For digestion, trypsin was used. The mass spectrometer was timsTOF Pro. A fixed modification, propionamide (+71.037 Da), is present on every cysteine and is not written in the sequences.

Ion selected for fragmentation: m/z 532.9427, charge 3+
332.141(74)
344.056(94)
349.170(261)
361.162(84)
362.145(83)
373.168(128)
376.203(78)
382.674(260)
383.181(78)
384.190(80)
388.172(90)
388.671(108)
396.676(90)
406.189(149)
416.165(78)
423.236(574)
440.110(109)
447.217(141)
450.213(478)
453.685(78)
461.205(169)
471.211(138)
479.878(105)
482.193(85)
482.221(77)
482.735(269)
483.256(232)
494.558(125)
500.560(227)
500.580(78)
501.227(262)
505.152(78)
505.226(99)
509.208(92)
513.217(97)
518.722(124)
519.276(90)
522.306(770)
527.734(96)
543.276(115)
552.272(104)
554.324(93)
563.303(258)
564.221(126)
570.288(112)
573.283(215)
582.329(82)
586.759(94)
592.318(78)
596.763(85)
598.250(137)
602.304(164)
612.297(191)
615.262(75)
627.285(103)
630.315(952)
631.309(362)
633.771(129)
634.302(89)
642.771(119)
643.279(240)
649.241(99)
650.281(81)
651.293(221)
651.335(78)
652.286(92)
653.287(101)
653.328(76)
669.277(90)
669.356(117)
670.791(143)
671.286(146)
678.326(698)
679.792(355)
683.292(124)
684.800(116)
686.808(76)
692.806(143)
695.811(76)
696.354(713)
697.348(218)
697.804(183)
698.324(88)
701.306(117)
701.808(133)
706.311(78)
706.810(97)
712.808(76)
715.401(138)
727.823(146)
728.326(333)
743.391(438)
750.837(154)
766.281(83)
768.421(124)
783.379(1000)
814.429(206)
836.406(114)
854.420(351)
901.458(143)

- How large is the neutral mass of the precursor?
  First m/z − 1.00728, then × 3: 1595.806 Da.

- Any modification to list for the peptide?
  None to report.

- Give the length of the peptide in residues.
  Number of residues: 14.

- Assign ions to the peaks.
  {"423.236": "y3 +FTR", "522.306": "y4 +V", "696.354": "y5 +C", "783.379": "y6 +S", "854.420": "y7 +A", "373.168": "b3 +KED", "573.283": "b5 +IS", "630.315": "b6 +G", "743.391": "b7 +I", "814.429": "b8 +A", "901.458": "b9 +S", "678.326": "y5-H2O", "836.406": "y7-H2O", "612.297": "b6-H2O", "715.401": "a7"}

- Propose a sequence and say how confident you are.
  KEDISGIASCVFTR
Estimated probability: 0.99
Also possible: none close